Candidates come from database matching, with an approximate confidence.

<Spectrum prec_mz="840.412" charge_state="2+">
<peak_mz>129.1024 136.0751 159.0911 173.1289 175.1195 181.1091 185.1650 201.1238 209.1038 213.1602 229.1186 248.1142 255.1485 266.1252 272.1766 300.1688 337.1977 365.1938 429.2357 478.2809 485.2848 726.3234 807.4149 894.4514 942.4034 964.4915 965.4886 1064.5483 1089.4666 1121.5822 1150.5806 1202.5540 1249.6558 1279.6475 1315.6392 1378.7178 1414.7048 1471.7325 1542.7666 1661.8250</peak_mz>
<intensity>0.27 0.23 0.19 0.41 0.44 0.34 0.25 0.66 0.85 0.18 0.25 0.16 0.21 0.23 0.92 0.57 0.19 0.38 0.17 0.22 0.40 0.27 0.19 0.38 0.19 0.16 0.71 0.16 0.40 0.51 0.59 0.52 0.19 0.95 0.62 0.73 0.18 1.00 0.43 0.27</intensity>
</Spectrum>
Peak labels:
- y1+ +R, 175.1195
- y5+, 726.3234
- y7+ +TD, 942.4034
- y8+ +F, 1089.4666
- y9+ +L, 1202.5540
- y10+ +L, 1315.6392
- y11+ +V, 1414.7048
- y12+ +G, 1471.7325
- y13+ +A, 1542.7666
- b2+ +HA, 209.1038
- b3+ +G, 266.1252
- b4+ +V, 365.1938
- b5+ +L, 478.2809
- b3-H2O+, 248.1142
- a2+, 181.1091
- a4+, 337.1977
- internal-VL-CO, 185.1650
- internal-VL, 213.1602
- immonium Y, 136.0751
Candidate: HAGVLLFTDEMYQR
Estimated probability: 99%
Molecular formula: C75H114N20O22S | Monoisotopic mass: 1678.8137 Da | Bond coverage: 9 of 13 | Source protein: Multifunctional cyclase-dehydratase-3-O-methyl transferase TcmN (tcmN2, A0ABY3Z1Q4) | Protein's organism: Streptomyces rimosus | Neutral mass: 1678.809 Da

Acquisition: Organism: Streptomyces rimosus subsp. rimosus. Experimental condition: material: cells. Peptides were generated by digestion with trypsin. Source instrument: Q Exactive HF. Fragment peaks have been charge-reduced to 1+ wherever their charge could be determined.